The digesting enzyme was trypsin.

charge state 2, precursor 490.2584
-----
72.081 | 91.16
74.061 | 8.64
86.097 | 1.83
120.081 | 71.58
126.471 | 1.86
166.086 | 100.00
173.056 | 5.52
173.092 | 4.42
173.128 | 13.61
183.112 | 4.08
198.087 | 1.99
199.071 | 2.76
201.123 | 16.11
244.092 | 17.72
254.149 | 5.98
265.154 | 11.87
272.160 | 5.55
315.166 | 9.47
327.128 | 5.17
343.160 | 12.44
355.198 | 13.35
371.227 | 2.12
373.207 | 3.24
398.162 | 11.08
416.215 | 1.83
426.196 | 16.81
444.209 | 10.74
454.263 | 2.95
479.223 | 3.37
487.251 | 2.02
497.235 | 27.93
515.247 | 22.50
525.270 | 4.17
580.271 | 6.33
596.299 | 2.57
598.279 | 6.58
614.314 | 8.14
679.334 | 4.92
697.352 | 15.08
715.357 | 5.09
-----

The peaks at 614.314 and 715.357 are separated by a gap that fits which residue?
The separation is 101.043, consistent with threonine (T) at residue mass 101.048.

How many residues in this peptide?
10 residues in total.

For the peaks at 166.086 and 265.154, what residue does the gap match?
The gap is 99.068, which matches valine (V), residue mass 99.068.

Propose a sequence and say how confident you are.
N[Deamidated]GAVTAVTVF
Match confidence: 99%

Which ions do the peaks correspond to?
166.09 = y(1), 72.08 = V immonium, 120.08 = F immonium, 497.24 = b(6)-18, 515.25 = b(6), 244.09 = b(3), 426.20 = b(5)-18, 201.12 = internal VT, 697.35 = b(8)-18, 173.13 = internal VT-28, 343.16 = b(4), 265.15 = y(2), 444.21 = b(5), 315.17 = a(4), 74.06 = T immonium, 614.31 = b(7), 254.15 = internal AVT-18, 272.16 = internal AVT, 173.06 = b(2), 715.36 = b(8), 173.09 = internal TA, 183.11 = internal VT-18, 373.21 = internal TAVT, 596.30 = b(7)-18, 371.23 = internal VTAV, 487.25 = a(6), 416.22 = a(5)

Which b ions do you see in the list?
b2, b3, b4, b5, b6, b7 and b8.

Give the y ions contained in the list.
y1 and y2.

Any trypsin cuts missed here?
No site was missed.